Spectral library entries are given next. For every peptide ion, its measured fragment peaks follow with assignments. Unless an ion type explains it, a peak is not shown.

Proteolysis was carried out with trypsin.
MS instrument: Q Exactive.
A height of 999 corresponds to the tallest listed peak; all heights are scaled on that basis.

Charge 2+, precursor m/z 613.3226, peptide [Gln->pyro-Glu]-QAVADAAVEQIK
171.112: 146 int AV
254.149: 636 a3
258.107: 731 int EQ
260.195: 191 y2
282.144: 999 b3
286.139: 272 int VAD
468.208: 343 b5
517.296: 358 y4
616.365: 760 y5
687.404: 747 y6
873.464: 382 y8
Confidence in the match: near certain, 99%

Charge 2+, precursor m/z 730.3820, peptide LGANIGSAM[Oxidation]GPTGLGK
171.112: 333 b2
186.087: 107 int AN
204.134: 270 y2
242.150: 89 b3
243.108: 281 int GAN
328.197: 89 a4
356.192: 435 b4
374.240: 126 y4
441.281: 148 a5
452.252: 87 b5-NH3
469.277: 157 b5
629.363: 431 y7
776.394: 116 y8
927.483: 733 y11-CH4SO
934.461: 158 y10
991.479: 999 y11
Confidence in the match: near certain, 99%

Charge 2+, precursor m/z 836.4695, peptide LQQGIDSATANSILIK
186.088: 105 int QG
225.123: 171 b2-NH3
242.149: 999 b2
260.196: 387 y2
299.171: 204 int QGI
370.208: 135 b3
373.279: 138 y3
427.230: 176 b4
740.466: 433 y7-H2O
770.929: 152 y15-H2O²⁺
859.523: 454 y8
1017.592: 406 y10
1132.623: 757 y11
1302.727: 521 y13
1430.773: 193 y14
Confidence in the match: near certain, 99%

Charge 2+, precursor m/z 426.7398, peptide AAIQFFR
158.092: 44 y1-NH3
175.118: 355 y1
242.149: 109 int IQ
305.160: 74 y2-NH3
322.188: 108 y2
469.254: 542 y3
579.298: 117 y4-H2O
580.290: 308 y4-NH3
597.311: 999 y4
710.394: 400 y5
781.437: 72 y6
Confidence in the match: near certain, 99%